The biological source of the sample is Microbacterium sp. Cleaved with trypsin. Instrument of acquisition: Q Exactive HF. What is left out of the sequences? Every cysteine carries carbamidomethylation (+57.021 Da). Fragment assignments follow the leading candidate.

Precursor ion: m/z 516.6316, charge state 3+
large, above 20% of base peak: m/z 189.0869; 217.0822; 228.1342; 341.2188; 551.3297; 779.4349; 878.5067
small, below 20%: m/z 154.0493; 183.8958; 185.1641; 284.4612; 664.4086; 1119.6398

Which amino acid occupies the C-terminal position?
R, arginine.

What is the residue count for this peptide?
It contains 13 residues.

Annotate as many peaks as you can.
551.3297 → y4
664.4086 → y5 +L
779.4349 → y6 +D
878.5067 → y7 +V
1119.6398 → y9 +QI
217.0822 → b2 +SE
189.0869 → a2
228.1342 → internal VQ
341.2188 → internal LVQ

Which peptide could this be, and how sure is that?
#1 SELVQIVDLFTKR - confident, 99%